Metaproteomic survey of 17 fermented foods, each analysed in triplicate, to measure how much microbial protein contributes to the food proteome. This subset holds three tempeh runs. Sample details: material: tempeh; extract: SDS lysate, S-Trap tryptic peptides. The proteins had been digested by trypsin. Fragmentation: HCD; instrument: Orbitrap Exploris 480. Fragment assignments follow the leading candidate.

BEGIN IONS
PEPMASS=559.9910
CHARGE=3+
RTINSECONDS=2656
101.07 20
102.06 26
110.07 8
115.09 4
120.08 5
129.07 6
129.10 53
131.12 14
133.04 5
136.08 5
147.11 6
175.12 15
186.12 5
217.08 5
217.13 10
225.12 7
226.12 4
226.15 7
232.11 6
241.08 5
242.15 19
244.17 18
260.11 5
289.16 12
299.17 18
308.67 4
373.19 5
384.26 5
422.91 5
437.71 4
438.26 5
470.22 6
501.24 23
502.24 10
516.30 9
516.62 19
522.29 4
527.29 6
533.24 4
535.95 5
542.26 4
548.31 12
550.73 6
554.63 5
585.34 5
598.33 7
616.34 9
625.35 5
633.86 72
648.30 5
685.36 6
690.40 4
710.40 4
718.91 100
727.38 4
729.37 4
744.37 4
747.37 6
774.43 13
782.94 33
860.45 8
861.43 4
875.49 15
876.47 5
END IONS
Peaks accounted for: 718.91 -> y12²⁺ | 633.86 -> y10²⁺ | 782.94 -> y13²⁺ | 102.06 -> Imm-E | 101.07 -> Imm-Q | 242.15 -> b2 | 299.17 -> b3 | 175.12 -> y1 | 774.43 -> y13-NH3²⁺ | 289.16 -> y4-H2O²⁺ | 110.07 -> Imm-H | 225.12 -> b2-NH3 | 598.33 -> b11-NH3²⁺ | 625.35 -> y10-NH3²⁺ | 136.08 -> Imm-Y | 690.40 -> y11²⁺ | 710.40 -> y12-NH3²⁺ | 522.29 -> y13³⁺
Suggested sequence: IQGIPHLRPAEYKR
Estimated probability: 90%
Modified residues: none
Calculated mass: 1676.9475 Da
Intensity explained: 50%
Cleavages seen: 5 of 13